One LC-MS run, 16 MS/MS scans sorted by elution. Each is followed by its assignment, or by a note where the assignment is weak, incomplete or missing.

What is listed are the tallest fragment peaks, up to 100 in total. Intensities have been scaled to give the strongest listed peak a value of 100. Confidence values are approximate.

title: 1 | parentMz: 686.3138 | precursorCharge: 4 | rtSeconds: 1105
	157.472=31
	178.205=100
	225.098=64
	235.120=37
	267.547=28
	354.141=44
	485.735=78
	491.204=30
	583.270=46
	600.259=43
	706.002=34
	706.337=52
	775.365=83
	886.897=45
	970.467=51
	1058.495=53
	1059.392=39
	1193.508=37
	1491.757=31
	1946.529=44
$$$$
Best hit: SHEHHPHGHHPHAHHPHEHGTHR (confidence 0.60)
Neutral mass: 2741.226 Da
Identified fragments: b_2 (225.098), internal HP (235.120), b_3 (354.141), y_8++ (485.735), b_4 (491.204), y_13++ (775.365), b_15++ (886.897), y_8 (970.467), b_10 (1193.508)

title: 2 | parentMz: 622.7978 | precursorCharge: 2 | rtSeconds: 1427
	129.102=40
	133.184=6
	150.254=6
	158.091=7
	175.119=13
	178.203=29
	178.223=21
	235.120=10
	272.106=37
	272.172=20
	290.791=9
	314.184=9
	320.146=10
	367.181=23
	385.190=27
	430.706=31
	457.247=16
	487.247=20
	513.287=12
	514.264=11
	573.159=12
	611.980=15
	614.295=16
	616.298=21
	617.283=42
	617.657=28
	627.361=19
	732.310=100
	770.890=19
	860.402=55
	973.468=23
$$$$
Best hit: C(pyrocam)KIKDC(cam)GQPR (confidence 0.75)
Neutral mass: 1243.581 Da
Identified fragments: y_1-NH3 (158.091), y_1 (175.119), b_2 (272.106), y_2 (272.172), b_3-H2O (367.181), b_3 (385.190), y_7++ (430.706), y_4 (457.247), y_8++ (487.247), b_4 (513.287), y_5 (617.283), y_6 (732.310), y_7 (860.402)

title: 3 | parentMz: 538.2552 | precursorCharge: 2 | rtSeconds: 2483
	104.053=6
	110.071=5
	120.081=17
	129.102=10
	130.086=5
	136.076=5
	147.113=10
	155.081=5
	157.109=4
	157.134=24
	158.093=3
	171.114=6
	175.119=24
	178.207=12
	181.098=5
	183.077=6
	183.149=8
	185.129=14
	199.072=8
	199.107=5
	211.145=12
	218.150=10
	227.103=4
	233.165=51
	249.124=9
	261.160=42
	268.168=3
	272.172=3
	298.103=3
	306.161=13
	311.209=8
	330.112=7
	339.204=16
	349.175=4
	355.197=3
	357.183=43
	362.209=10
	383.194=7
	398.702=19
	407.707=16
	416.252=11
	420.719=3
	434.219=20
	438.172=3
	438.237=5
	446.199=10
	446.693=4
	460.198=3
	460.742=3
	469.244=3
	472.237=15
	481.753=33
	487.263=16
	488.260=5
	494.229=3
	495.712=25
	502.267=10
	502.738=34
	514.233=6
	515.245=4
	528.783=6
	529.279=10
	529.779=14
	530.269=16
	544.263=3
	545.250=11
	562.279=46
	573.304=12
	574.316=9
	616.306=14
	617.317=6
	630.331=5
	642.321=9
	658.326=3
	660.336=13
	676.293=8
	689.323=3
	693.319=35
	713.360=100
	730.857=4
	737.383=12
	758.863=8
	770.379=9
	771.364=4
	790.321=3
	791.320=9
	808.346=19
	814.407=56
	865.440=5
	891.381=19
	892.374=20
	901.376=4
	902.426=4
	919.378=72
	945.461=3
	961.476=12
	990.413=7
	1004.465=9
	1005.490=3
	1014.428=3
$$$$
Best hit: ALT(-h2o)DMQQMR (confidence 0.90)
PTMs: dehydration on T3
Neutral mass: 1074.496 Da
Identified fragments: imm M (104.053), y_1-H2O (157.109), a_2 (157.134), y_1-NH3 (158.093), y_1 (175.119), b_2 (185.129), b_3 (268.168), y_2 (306.161), internal T(-h2o)DM (330.112), a_4 (355.197), b_4 (383.194), y_3 (434.219), y_7++ (446.199), y_8-NH3++ (494.229), y_8++ (502.738), b_5 (514.233), y_4-NH3 (545.250), y_4 (562.279), y_5-NH3 (676.293), y_5 (693.319), y_6-NH3 (791.320), y_6 (808.346), y_7 (891.381), y_8 (1004.465)

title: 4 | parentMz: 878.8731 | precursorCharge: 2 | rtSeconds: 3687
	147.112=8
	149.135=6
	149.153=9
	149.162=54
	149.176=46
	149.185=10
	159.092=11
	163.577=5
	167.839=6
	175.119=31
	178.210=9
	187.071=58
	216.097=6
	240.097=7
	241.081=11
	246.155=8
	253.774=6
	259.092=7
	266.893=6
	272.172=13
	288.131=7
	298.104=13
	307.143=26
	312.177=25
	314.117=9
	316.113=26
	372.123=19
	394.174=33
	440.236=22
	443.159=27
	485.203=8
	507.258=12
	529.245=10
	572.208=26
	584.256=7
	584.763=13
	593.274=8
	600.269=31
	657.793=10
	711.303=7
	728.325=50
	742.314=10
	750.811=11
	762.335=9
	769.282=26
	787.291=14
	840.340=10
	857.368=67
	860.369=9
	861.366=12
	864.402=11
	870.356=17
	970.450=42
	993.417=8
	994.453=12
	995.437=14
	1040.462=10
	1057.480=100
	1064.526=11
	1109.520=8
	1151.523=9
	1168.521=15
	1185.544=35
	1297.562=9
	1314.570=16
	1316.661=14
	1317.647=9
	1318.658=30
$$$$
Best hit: C(pyrocam)LGEEQSLEQC(cam)QHR (confidence 0.70)
Neutral mass: 1755.732 Da
Identified fragments: y_1 (175.119), internal GE (187.071), internal QS (216.097), internal EE-H2O (241.081), internal EE (259.092), internal GEE-H2O (298.104), y_2 (312.177), b_3 (314.117), internal GEE (316.113), y_3 (440.236), b_4 (443.159), y_8++ (529.245), y_9-NH3++ (584.763), y_9++ (593.274), y_4 (600.269), y_10++ (657.793), y_5-NH3 (711.303), y_5 (728.325), y_12-NH3++ (742.314), b_7-H2O (769.282), b_7 (787.291), y_6-NH3 (840.340), y_6 (857.368), prec-NH3++ (870.356), y_7 (970.450), y_8-NH3 (1040.462), y_8 (1057.480), y_9-NH3 (1168.521), y_9 (1185.544), y_10-NH3 (1297.562)

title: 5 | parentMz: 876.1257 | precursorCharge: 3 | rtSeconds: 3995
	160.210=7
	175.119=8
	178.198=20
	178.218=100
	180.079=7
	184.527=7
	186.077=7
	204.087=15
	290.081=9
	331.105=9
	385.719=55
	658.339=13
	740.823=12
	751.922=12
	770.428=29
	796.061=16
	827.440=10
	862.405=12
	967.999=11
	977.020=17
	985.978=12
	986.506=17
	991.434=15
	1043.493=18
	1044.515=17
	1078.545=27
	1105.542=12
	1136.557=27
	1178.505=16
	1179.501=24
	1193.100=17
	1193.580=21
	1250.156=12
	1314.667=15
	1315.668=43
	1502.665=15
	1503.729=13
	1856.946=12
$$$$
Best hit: KLISVDTEHSNIYLQN(deam)GPDRIGR (confidence 0.85)
PTMs: deamidation on N16
Neutral mass: 2625.355 Da
Identified fragments: y_1 (175.119), y_7++ (385.719), y_7 (770.428), y_17++ (985.978), y_18++ (1043.493), y_20++ (1136.557), y_21++ (1193.100), b_16 (1856.946)

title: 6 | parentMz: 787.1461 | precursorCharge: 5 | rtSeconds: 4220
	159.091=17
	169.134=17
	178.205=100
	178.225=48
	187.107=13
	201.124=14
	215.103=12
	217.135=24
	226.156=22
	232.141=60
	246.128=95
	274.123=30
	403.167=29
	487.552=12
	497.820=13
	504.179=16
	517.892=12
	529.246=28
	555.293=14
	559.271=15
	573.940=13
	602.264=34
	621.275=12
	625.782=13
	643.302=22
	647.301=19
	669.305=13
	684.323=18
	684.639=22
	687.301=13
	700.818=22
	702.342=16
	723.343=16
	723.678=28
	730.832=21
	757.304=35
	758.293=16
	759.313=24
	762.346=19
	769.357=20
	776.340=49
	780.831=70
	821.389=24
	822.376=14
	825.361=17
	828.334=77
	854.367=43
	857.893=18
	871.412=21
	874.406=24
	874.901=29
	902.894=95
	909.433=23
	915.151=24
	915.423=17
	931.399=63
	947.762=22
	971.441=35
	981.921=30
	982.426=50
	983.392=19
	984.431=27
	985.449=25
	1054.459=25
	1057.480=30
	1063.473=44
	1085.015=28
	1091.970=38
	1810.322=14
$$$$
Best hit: C(cam)LEVEGHRLC(cam)HC(cam)PVGYTGPFC(cam)DLDTKASC(cam)YDGR with an M+2 precursor (confidence 0.99)
PTMs: carbamidomethylation on C1, carbamidomethylation on C10, carbamidomethylation on C12, carbamidomethylation on C21 and carbamidomethylation on C29
Neutral mass: 3930.694 Da (M+2 peak)
Identified fragments: y_2 (232.141), a_2 (246.128), b_2 (274.123), b_3 (403.167), internal C(cam)DLD (504.179), b_12+++ (517.892), y_9++ (529.246), b_15+++ (602.264), y_16+++ (621.275), y_11++ (643.302), b_11-H2O++ (687.301), y_12++ (700.818), y_6 (757.304), b_12++ (776.340), y_13++ (780.831), b_7 (825.361), y_7 (828.334), y_14++ (854.367), b_14++ (874.406), b_14++ isotope (874.901), b_15++ (902.894), y_16++ (931.399), y_17++ (981.921), y_17++ isotope (982.426), b_16++ (984.431), b_18-H2O++ (1054.459), y_9 (1057.480), b_18++ (1063.473), y_19++ (1091.970)

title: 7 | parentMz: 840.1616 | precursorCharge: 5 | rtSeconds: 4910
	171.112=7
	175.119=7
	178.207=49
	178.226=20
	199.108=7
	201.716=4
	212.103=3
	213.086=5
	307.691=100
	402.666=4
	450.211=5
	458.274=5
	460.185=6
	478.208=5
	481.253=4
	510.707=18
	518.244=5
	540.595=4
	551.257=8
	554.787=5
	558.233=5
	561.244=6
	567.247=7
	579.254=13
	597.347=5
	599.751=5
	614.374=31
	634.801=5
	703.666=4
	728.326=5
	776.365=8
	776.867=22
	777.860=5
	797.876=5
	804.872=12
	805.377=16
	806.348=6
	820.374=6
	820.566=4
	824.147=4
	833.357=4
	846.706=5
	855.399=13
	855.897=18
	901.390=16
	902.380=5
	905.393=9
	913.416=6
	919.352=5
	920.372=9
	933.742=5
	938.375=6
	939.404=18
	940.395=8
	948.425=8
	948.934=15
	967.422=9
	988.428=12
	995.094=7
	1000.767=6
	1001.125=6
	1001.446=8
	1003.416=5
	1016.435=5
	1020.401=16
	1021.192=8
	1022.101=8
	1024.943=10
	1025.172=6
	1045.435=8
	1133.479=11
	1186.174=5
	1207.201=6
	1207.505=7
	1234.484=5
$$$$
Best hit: TPENHPNDDLTM(ox)NYC(cam)RNPDADTGPWC(cam)FTMDPSVRR with an M+1 precursor (confidence 0.80) / TPENHPNDDLTMNYC(cam)RNP(ox)DADTGPWC(cam)FTMDPSVRR with an M+1 precursor (confidence 0.05)
Too few site-determining ions to place the modification firmly.
Protein: Apolipoprotein(a) (LPA, P14417)
Location: 1103-1137
Species: Macaca mulatta
Neutral mass: 4195.772 Da (M+1 peak)
Identified fragments for the first candidate: a_2 (171.112), y_1 (175.119), b_2 (199.108), internal PN (212.103), internal PD (213.086), y_5++ (307.691), internal PENH (478.208), y_8++ (481.253), b_9++ (510.707), a_5 (551.257), y_9++ (554.787), b_10-H2O++ (558.233), b_5-H2O (561.244), b_10++ (567.247), b_5 (579.254), y_5-NH3 (597.347), y_5 (614.374), y_10++ (634.801), y_12++ (776.365), y_12++ isotope (776.867), y_13++ (804.872), y_13++ isotope (805.377), y_21+++ (846.706), y_14++ (855.399), y_14++ isotope (855.897), y_16++ (948.425), y_16++ isotope (948.934), b_9 (1020.401), b_10 (1133.479)

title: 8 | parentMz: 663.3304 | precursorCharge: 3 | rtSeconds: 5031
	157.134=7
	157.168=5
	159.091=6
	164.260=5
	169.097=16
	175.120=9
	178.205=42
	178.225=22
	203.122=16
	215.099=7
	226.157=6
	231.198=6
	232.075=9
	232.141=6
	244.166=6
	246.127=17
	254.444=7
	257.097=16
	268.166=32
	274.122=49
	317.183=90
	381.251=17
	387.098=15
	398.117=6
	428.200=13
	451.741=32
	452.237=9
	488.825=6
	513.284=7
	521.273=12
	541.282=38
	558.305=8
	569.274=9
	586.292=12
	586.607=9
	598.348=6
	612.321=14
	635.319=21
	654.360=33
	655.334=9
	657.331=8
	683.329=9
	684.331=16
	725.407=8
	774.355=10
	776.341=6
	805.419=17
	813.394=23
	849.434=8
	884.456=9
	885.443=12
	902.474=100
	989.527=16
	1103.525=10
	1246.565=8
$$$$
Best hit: IC(cam)PAVIAC(cam)NSPGINGFP(ox)GK (confidence 0.75)
Neutral mass: 1986.969 Da
Identified fragments: internal PA (169.097), internal AC(cam) (232.075), a_2 (246.127), internal PAV (268.166), b_2 (274.122), y_3 (317.183), internal PAVI (381.251), internal C(cam)PAV (428.200), y_9++ (451.741), a_5 (513.284), y_5 (521.273), b_5 (541.282), internal PAVIAC(cam) (612.321), y_6 (635.319), b_6 (654.360), prec-H2O+++ (657.331), b_7 (725.407), y_8 (805.419), b_8 (885.443), y_9 (902.474), y_12-NH3 (1246.565)

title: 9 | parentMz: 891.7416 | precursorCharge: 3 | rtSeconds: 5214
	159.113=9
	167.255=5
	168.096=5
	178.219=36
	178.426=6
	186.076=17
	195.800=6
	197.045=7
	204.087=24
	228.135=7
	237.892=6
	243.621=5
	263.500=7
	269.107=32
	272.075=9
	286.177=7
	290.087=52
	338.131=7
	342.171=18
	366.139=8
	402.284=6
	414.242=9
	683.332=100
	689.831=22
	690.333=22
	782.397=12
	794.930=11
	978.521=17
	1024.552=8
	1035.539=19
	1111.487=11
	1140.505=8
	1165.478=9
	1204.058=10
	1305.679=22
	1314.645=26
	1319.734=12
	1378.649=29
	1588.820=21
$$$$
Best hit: MHSVN(deam)GYTFGSLPGLSM(ox)C(cam)AEDRVK (confidence 0.60)
Neutral mass: 2672.203 Da
Identified fragments: b_2 (269.107), b_3-H2O (338.131), y_3 (402.284), y_12++ (689.831), y_12++ isotope (690.333), y_9 (1111.487), b_11-NH3 (1165.478), y_12-CH4SO (1314.645), y_12 (1378.649)

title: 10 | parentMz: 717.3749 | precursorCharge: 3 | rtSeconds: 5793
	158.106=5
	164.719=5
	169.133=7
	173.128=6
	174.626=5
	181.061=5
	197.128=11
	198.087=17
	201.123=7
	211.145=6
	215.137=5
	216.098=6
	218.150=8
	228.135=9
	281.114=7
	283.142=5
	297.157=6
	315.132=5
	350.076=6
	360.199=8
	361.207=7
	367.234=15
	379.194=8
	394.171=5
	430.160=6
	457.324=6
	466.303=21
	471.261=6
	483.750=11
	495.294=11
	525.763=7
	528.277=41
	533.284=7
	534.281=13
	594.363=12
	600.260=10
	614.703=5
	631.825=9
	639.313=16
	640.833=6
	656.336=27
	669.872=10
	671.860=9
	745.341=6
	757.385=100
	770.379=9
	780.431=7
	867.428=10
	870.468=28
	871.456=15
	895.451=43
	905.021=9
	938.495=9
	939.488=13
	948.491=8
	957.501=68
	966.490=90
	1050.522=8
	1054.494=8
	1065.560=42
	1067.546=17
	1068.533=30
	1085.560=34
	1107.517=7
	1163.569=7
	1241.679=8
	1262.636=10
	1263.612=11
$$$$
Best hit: VPVAVQGEDAVQSLTQGD(-h2o)GVAK (confidence 0.85)
PTMs: dehydration on D18
Neutral mass: 2149.103 Da
Identified fragments: a_2 (169.133), b_2 (197.128), internal QS-H2O (198.087), y_2-NH3 (201.123), internal LT (215.137), internal QS (216.098), y_2 (218.150), internal VQ (228.135), internal QGE (315.132), b_4 (367.234), y_8++ (379.194), internal QGED (430.160), b_5 (466.303), y_5 (471.261), internal PVAVQ (495.294), y_6 (528.277), y_11-H2O++ (534.281), b_6 (594.363), y_7-NH3 (639.313), y_7 (656.336), y_8 (757.385), b_8 (780.431), y_9 (870.468), b_9 (895.451), a_10 (938.495), y_10-H2O (939.488), y_10 (957.501), b_10 (966.490), b_11 (1065.560), y_11-H2O (1067.546), y_11-NH3 (1068.533), y_11 (1085.560), b_13-H2O (1262.636), b_13-NH3 (1263.612)

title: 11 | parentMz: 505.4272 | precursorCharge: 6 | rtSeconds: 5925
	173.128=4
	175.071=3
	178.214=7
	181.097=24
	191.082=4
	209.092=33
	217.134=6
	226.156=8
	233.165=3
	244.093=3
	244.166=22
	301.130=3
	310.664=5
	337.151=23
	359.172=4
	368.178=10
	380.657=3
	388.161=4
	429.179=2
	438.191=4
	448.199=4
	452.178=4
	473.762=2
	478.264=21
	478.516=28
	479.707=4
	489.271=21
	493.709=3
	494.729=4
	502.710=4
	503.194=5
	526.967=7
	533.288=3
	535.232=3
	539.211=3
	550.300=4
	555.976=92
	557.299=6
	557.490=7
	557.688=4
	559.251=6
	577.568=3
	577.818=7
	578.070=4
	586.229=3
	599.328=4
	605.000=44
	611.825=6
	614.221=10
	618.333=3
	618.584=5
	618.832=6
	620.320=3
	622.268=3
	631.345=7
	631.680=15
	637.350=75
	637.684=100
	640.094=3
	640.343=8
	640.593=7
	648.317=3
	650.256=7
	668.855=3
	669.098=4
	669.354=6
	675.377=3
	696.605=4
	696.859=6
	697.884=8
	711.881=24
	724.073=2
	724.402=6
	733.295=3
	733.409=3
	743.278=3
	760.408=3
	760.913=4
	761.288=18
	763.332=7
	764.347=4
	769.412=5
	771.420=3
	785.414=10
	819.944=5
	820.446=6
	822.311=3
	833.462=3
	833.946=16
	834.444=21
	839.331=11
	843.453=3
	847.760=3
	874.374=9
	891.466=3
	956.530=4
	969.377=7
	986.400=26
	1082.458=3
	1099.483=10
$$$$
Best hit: EPQDSYHFLPFSLPHRRPHFFFPK with an M+1 precursor (confidence 0.90)
PTMs: none
Protein: Clusterin (CLU, A0A5F7ZJ02)
Location: 239-262
Species: Macaca mulatta
Neutral mass: 3026.520 Da (M+1 peak)
Identified fragments: b_2-H2O (209.092), y_2-H2O (226.156), y_2 (244.166), b_3-H2O (337.151), internal SYH (388.161), b_7++ (429.179), internal YHF (448.199), b_4-H2O (452.178), y_11+++ (489.271), b_8-H2O++ (493.709), b_8++ (502.710), internal DSYH (503.194), y_12+++ (526.967), internal SYHF (535.232), b_5-H2O (539.211), y_13+++ (555.976), b_9++ (559.251), y_14+++ (605.000), y_15+++ (637.350), y_15+++ isotope (637.684), y_17+++ (724.073), y_17+++ isotope (724.402), y_11++ (733.409), y_13++ (833.462), b_7-H2O (839.331), y_21+++ (891.466), b_8-H2O (986.400), b_9-H2O (1099.483)

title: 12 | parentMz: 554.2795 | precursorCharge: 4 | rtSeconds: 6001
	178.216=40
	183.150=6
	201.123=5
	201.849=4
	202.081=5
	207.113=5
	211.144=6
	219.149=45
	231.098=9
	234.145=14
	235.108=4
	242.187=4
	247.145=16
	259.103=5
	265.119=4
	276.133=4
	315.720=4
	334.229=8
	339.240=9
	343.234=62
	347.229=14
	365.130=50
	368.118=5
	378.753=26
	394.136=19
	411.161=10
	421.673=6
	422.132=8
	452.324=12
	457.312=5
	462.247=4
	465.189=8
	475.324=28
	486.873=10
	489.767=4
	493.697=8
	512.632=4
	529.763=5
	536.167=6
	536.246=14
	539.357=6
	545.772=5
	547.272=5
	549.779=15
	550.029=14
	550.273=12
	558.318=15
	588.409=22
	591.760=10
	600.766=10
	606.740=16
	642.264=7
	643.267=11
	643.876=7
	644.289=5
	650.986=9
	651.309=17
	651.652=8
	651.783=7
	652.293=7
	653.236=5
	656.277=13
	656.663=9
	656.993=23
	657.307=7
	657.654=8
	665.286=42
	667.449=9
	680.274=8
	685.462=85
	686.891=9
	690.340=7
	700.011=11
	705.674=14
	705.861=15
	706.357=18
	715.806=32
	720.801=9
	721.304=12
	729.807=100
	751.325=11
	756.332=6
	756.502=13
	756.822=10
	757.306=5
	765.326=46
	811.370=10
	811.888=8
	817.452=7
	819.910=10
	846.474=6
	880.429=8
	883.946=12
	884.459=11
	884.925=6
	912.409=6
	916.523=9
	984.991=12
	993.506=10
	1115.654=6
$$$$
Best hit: VFSNGADLSGITEEAPLKLSK and a calcium ion in place of two protons (+37.947 Da), position not fixed by the fragments (confidence 0.90)
Neutral mass: 2213.089 Da
Identified fragments: a_2 (219.149), y_2 (234.145), b_2 (247.145), internal SNG (259.103), y_6-H2O++ (334.229), internal PLK (339.240), y_6++ (343.234), y_3 (347.229), y_7++ (378.753), internal PLKL (452.324), y_4-H2O (457.312), y_4 (475.324), internal PLKLS (539.357), prec-H2O++++ (549.779), prec-NH3++++ (550.029), y_10++ (558.318), y_5 (588.409), y_19+++ (656.663), y_6-H2O (667.449), y_6 (685.462), y_13++ (686.891), y_20+++ (705.674), y_7 (756.502), y_15++ (819.910), y_17++ (883.946)

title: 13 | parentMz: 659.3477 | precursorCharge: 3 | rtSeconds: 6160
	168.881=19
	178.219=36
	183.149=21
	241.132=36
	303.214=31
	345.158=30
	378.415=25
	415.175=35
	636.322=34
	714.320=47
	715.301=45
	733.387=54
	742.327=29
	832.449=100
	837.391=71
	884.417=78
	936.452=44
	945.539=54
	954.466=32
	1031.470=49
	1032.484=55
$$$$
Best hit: KVEGTAFVIFGIQD(-h2o)GEQR (confidence 0.25) / KVEGTAFVIFGIQDGE(-h2o)QR (confidence 0.10)
Too few site-determining ions to place the modification firmly.
Neutral mass: 1975.021 Da
Identified fragments for the first candidate: y_6 (714.320), b_7 (733.387), b_8 (832.449), y_8 (884.417), b_9 (945.539), y_9 (1031.470)

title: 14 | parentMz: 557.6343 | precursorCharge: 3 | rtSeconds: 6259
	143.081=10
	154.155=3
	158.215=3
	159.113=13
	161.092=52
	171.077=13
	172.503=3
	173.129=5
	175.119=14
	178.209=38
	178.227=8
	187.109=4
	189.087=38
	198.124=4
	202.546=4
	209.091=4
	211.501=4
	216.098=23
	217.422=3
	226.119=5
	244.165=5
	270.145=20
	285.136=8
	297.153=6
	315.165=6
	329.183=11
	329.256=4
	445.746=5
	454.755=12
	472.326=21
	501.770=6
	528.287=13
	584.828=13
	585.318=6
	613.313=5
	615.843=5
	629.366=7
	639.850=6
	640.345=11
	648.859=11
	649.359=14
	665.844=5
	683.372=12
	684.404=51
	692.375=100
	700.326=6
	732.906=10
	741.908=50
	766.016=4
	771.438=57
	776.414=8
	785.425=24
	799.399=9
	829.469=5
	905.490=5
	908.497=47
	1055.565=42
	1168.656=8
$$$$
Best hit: TSVSQIFHSPDLAIR (confidence 0.99)
PTMs: none
Neutral mass: 1669.881 Da
Specificity: one end was not made by the enzyme
Identified fragments: internal SV-CO (159.113), a_2 (161.092), b_2-H2O (171.077), y_1 (175.119), internal SV (187.109), b_2 (189.087), internal SQ (216.098), b_3-H2O (270.145), internal FH (285.136), internal VSQ (315.165), internal SQI (329.183), y_8-H2O++ (445.746), y_8++ (454.755), y_4 (472.326), y_9++ (528.287), y_10++ (584.828), y_11-H2O++ (639.850), y_11-NH3++ (640.345), y_11++ (648.859), y_11++ isotope (649.359), y_12-H2O++ (683.372), y_6 (684.404), y_12++ (692.375), y_13-H2O++ (732.906), y_13++ (741.908), y_7 (771.438), y_14-H2O++ (776.414), y_14++ (785.425), y_8 (908.497), y_9 (1055.565), y_10 (1168.656)

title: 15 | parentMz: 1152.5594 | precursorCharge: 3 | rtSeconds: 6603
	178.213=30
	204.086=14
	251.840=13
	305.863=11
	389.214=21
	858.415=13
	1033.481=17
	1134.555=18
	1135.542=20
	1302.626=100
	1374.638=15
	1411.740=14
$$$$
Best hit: KPWEKLVSVTC(cam)DFFESQAPATGSENSAVNQK with an M+1 precursor (confidence 0.60)
Neutral mass: 3454.656 Da (M+1 peak)
Identified fragments: y_3 (389.214), y_10 (1033.481), y_11 (1134.555), y_13 (1302.626)

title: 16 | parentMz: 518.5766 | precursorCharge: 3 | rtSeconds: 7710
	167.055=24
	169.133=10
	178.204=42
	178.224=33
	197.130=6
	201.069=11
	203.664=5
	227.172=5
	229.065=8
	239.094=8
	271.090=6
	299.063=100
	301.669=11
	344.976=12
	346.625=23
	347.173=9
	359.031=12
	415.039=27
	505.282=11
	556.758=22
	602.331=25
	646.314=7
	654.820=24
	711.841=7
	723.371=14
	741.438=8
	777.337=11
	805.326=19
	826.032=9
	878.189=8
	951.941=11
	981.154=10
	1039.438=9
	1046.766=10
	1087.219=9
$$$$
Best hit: MNPVPDLFPPNFK with a calcium ion in place of two protons (+37.947 Da); the site is not settled (confidence 0.90)
Neutral mass: 1552.708 Da
Identified fragments: b_2-NH3 (229.065), y_5++ (301.669), y_4 (505.282), y_9++ (556.758), y_5 (602.331), y_11++ (654.820), y_12++ (711.841), b_7 (805.326)

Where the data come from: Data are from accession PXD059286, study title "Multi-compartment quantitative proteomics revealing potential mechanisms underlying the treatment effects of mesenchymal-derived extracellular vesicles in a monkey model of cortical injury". Material from Macaca mulatta was analysed. Experimental condition: material: depleted plasma; health: cortical injury of primary motor cortex; time: 14 days after injury (before second infusion). The peptides result from digestion with trypsin. Fragmentation: HCD; instrument: Orbitrap Fusion Lumos.